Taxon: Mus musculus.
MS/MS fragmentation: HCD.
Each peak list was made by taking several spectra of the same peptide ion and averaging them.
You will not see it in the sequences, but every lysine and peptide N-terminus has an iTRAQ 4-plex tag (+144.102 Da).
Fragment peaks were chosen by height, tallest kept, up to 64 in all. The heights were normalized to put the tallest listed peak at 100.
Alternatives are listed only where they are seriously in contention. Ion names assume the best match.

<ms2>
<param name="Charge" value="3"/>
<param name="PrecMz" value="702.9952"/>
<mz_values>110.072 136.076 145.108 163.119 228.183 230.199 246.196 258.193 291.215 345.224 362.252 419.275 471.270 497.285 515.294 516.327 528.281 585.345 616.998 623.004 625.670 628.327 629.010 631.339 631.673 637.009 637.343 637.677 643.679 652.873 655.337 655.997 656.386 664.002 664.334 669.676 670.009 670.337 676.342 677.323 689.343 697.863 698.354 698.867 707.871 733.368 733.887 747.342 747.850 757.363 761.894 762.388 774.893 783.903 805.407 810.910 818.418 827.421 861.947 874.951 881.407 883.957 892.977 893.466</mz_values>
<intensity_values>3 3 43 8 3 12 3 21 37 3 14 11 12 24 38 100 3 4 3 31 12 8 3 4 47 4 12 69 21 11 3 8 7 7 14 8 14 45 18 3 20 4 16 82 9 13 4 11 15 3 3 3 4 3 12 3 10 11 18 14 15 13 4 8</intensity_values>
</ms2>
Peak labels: 291.215 = y1 | 362.252 = y2 | 419.275 = y3 | 516.327 = y4 | 747.850 = y13²⁺ | 258.193 = b1 | 345.224 = b2 | 677.323 = b11²⁺ | 585.345 = y5-H3PO4 | 656.386 = y6-H3PO4 | 698.867 = y13-H3PO4²⁺ | 515.294 = b4-H3PO4 | 528.281 = b9-H3PO4²⁺ | 628.327 = b11-H3PO4²⁺ | 747.342 = b13-H3PO4²⁺ | 230.199 = a1 | 670.337 = precursor-H3PO4³⁺ | 145.108 = cleaved tag
Top hit: LSTS(+79.97)PATRDEAAS(+79.97)PGAK 90% / LST(+79.97)SPATRDEAAS(+79.97)PGAK 5%
The site of the modification is ambiguous.
Mods: phosphorylation on S4 and phosphorylation on S13
Molecular formula: C76[13C]6H141N23[15N]2O35P2
Protein match: Transcription factor 20 (Tcf20, Q9EPQ8)
Order taken from the database: T3-S4, P5-A11, A12-S13